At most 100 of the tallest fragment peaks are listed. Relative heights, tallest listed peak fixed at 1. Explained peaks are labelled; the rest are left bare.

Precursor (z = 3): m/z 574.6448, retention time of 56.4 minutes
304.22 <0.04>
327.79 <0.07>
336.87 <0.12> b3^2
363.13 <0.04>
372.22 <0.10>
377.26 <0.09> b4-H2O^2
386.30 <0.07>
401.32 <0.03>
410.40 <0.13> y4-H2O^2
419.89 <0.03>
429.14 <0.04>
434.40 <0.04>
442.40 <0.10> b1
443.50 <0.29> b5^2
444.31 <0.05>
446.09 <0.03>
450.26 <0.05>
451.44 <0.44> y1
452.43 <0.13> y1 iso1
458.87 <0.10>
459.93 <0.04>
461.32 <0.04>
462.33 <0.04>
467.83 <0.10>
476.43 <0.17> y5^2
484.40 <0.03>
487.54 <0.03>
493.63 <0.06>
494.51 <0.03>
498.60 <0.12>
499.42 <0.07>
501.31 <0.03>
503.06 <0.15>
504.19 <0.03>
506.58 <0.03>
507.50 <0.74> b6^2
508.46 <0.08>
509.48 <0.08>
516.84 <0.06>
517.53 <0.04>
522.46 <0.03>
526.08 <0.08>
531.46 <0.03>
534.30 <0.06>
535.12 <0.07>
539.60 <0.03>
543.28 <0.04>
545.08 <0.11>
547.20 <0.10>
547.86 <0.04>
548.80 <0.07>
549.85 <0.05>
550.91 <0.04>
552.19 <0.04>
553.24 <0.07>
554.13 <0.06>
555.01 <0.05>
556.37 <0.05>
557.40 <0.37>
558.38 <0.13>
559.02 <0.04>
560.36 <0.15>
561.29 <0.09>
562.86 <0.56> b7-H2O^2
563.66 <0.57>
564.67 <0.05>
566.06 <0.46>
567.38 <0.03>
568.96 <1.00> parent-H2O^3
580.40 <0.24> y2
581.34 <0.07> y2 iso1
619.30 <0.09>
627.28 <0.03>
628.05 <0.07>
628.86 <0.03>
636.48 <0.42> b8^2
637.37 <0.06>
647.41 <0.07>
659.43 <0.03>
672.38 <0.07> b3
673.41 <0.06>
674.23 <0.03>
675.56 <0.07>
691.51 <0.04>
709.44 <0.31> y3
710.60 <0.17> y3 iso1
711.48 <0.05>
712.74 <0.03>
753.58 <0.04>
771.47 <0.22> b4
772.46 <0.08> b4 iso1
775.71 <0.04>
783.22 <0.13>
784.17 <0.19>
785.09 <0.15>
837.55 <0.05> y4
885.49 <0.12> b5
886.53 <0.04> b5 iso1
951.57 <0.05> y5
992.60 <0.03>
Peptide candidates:
1. [TMTpro]-HETVNQEEK[TMTpro], probability 99%
PTMs: a TMTpro tag on the N-terminus and a TMTpro tag on K9
Share of listed intensity explained: 49%
Taxon: Homo sapiens
Order not shown by the fragments: E2-T3

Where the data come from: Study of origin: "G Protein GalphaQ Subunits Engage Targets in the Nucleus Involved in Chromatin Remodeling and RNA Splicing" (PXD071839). Biological source: Homo sapiens. Enzyme: trypsin. Instrument = Orbitrap Fusion; fragmentation = CID. Fragments were measured at unit resolution, so match them within 0.5 m/z.